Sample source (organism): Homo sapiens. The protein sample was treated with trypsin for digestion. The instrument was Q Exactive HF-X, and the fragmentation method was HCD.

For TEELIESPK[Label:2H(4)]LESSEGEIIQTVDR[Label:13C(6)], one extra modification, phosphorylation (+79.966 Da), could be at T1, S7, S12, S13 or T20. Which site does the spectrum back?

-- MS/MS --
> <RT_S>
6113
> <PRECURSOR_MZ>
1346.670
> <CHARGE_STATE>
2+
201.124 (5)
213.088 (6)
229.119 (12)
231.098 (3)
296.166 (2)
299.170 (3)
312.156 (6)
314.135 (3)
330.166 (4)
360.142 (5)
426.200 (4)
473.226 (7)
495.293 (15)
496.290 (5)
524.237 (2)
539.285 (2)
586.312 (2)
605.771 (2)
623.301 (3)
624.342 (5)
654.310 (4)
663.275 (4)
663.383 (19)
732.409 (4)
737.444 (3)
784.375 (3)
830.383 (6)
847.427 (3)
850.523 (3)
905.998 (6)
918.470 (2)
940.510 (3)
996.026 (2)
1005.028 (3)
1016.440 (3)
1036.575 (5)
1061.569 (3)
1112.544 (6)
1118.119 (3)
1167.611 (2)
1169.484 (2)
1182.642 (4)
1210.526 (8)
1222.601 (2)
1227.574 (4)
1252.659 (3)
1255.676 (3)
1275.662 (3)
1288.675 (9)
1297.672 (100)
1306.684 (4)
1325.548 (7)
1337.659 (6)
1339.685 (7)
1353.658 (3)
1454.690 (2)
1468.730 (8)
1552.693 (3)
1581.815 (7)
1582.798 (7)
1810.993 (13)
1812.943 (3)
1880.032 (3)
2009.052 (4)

When tested against y13 at 1468.730, y14 at 1581.815 and y16 at 1810.993, the placement at S7 holds and the placement at S12 does not. Checked against b2 at 231.098, b3 at 360.142 and b4 at 473.226: S7 fits, no fit for T1. The observation of y13 at 1468.730, y14 at 1581.815 and y16 at 1810.993 is consistent with S7 and inconsistent with S13. Position of the modification: S7. Written out: TEELIES[Phospho]PK[Label:2H(4)]LESSEGEIIQTVDR[Label:13C(6)].

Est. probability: 0.99
Matched peaks: {"int TV": 201.124, "b2-H2O": 213.088, "b2": 231.098, "y2": 296.166, "int LES-H2O": 312.156, "int LES": 330.166, "b3": 360.142, "b4": 473.226, "y4": 496.290, "b5": 586.312, "y5": 624.342, "b7-H3PO4": 784.375, "y7": 850.523, "y16 2+": 905.998, "y17-H3PO4 2+": 940.510, "y18-H3PO4 2+": 1005.028, "y9": 1036.575, "y19-H3PO4 2+": 1061.569, "y20-H3PO4 2+": 1118.119, "y21-H3PO4 2+": 1182.642, "y11": 1252.659, "b11-H3PO4": 1255.676, "p-H3PO4 2+": 1297.672, "p-H2O 2+": 1337.659, "y12": 1339.685, "b11": 1353.658, "y13": 1468.730, "y14": 1581.815, "y16": 1810.993, "y17-H3PO4": 1880.032, "y18-H3PO4": 2009.052}